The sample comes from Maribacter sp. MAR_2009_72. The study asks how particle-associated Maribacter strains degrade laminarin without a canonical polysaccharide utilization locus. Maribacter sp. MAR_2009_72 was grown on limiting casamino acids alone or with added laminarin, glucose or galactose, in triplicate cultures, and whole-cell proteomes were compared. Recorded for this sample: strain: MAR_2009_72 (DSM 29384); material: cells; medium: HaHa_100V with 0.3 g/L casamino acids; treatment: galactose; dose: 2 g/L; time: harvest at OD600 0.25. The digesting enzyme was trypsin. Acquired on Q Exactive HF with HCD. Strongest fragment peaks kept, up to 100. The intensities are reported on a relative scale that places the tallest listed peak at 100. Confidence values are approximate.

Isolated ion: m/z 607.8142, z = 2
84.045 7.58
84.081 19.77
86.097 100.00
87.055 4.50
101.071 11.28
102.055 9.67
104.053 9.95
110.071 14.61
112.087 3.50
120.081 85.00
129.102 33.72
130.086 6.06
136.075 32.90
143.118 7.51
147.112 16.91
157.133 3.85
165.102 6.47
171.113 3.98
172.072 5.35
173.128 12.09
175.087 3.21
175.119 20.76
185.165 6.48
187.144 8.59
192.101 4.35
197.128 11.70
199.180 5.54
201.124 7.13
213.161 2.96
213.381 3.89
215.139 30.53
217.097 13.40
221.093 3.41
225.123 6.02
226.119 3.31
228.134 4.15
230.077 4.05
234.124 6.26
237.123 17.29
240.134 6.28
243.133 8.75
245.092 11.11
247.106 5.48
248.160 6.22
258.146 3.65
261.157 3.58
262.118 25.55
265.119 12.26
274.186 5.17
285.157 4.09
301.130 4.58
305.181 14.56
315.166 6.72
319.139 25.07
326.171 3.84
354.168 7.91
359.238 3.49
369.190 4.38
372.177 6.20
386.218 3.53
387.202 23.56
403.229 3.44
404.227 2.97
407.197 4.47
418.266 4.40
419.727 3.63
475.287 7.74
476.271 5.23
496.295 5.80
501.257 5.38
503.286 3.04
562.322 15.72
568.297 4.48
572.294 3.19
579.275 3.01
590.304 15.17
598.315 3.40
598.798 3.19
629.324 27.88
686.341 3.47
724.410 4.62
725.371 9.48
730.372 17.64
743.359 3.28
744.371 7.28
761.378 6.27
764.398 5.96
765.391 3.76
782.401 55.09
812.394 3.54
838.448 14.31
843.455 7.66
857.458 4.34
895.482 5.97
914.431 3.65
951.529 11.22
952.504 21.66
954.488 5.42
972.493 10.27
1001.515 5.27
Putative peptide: EIEITPEEVR - 0.95
Bond coverage: 7 of 9; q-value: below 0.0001; Observed mass: 1213.614 Da; Order not shown by the fragments: E1-I2, P6-E7
Peak assignments:
175.119,y1+
274.186,y2+
403.229,y3+
629.324,y5+
315.166,y5++
730.372,y6+
843.455,y7+
972.493,y8+
243.133,b2+
372.177,b3+
954.488,y8-H2O+
225.123,b2-H2O+
354.168,b3-H2O+
568.297,b5-H2O+
102.055,a1+
215.139,a2+
84.045,imm E-H2O
86.097,imm L/I
112.087,imm R-NH3
Apparently also in the isolation window: FNGLGYSGIGTK/2 at m/z 607.31, with y1+ 147.112, y2+ 248.160, b2+ 262.118, y3+ 305.181, b3+ 319.139, y4+ 418.266, y5+ 475.287, y6+ 562.322, y8+ 782.401, y9+ 895.482, y10+ 952.504